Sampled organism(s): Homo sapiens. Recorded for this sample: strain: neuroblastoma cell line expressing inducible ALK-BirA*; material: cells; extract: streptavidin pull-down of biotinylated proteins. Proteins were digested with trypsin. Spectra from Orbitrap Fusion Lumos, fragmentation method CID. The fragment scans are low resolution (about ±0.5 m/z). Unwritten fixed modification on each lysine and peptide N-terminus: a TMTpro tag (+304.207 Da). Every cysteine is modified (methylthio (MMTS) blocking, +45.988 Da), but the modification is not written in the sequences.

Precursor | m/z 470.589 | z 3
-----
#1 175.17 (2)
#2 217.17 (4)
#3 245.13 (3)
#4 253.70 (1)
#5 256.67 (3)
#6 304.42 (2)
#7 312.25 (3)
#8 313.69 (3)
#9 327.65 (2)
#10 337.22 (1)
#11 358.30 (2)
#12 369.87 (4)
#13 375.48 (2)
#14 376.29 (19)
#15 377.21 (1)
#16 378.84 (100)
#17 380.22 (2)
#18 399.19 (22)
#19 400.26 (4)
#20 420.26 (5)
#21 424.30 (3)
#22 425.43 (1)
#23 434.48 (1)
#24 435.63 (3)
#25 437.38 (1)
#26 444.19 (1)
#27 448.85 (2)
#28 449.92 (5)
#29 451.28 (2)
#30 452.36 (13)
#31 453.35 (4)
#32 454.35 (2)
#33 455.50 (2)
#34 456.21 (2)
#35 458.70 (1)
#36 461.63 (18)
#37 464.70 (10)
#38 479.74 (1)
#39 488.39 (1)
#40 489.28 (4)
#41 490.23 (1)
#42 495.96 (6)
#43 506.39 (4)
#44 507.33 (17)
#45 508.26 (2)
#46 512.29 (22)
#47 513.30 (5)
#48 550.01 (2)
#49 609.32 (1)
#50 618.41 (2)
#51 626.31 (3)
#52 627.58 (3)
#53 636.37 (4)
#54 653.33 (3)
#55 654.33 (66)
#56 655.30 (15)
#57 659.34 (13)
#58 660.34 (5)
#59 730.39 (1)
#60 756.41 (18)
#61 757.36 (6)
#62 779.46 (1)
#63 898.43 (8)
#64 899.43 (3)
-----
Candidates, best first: {"DSFPFLSHR": "confident"}
PTMs: only the fixed ones | Elemental formula: C59[13C]7H97N15[15N]2O17 | Explained intensity: 82% | Bonds covered: 8 of 8 | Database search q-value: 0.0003 | Protein: ALK tyrosine kinase receptor (ALK, Q9UM73) | Species: Homo sapiens | Order not shown by the fragments: none
Assignments:
y6^2+: 378.84
b3: 654.33
y3: 399.19
y4: 512.29
b4^2+: 376.29
y6: 756.41
b2: 507.33
b3 M+1: 655.30
y5: 659.34
y7^2+: 452.36
precursor-H2O^3+: 464.70
b5: 898.43
y6 M+1: 757.36
y8^2+: 495.96
b1: 420.26
b5^2+: 449.92
y4 M+1: 513.30
y5 M+1: 660.34
b6^2+: 506.39
b3-H2O: 636.37
y3 M+1: 400.26
b2-H2O: 489.28
a3: 626.31
y2: 312.25
b5 M+1: 899.43
y4^2+: 256.67
b8^2+: 618.41
b2 M+1: 508.26
b2-H2O M+1: 490.23